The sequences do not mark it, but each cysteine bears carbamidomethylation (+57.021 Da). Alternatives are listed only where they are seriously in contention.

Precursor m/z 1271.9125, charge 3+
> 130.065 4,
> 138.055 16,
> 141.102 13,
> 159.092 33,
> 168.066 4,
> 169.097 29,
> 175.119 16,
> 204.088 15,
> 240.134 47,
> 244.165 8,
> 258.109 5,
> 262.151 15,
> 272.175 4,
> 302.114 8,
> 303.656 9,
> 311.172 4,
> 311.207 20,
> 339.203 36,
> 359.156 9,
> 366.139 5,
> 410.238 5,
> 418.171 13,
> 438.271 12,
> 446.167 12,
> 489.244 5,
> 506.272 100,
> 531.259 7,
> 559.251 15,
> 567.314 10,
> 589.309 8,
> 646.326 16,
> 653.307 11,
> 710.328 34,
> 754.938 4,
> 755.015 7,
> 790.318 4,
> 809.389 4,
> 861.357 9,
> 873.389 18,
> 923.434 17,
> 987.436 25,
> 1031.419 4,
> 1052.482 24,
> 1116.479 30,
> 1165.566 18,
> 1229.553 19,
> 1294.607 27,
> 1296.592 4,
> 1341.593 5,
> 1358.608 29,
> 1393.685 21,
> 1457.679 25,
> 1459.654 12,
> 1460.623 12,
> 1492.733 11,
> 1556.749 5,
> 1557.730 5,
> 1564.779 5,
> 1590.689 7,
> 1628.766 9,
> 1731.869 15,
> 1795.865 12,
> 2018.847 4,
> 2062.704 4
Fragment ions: 175.119 is y1+ +R; 262.151 is y2+ +S; 506.272 is y4+ +PF; 653.307 is y5+ +M(ox); 710.328 is y6+ +G; 873.389 is y7+ +Y; 987.436 is y8+ +N; 1116.479 is y9+ +E; 1229.553 is y10+ +L; 1358.608 is y11+ +E; 1457.679 is y12+ +V; 1556.749 is y13+ +V; 1795.865 is y16+ +PAA; 446.167 is b4+; 559.251 is b5+ +L; 2018.847 is b18+; 489.244 is y4-NH3+; 589.309 is y5-CH4SO+; 646.326 is y6-CH4SO+; 809.389 is y7-CH4SO+; 923.434 is y8-CH4SO+; 1052.482 is y9-CH4SO+; 1165.566 is y10-CH4SO+; 1294.607 is y11-CH4SO+; 1492.733 is y13-CH4SO+; 1731.869 is y16-CH4SO+; 418.171 is a4+; 531.259 is a5+; 141.102 is int. AP-CO; 169.097 is int. AP; 240.134 is int. APA; 258.109 is int. EQ; 302.114 is int. DW; 311.172 is int. APAA; 339.203 is int. PAAV; 359.156 is int. TEQ; 438.271 is int. PAAVV; 567.314 is int. PAAVVE; 159.092 is imm(W)
Rank 1: GSDWLGDQDAIHYMTEQAPAAVVELENYGM(ox)PFSR
P(correct): 0.90
Other possibilities: none
Modifications: oxidation on M30; Chemical formula: C167H245N43O56S2; Error: +1.8 ppm; Intensity explained: 79%; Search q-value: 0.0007; Protein's organism: Homo sapiens

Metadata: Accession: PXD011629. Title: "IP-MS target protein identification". Protease for the digest: trypsin. Fragmented using HCD.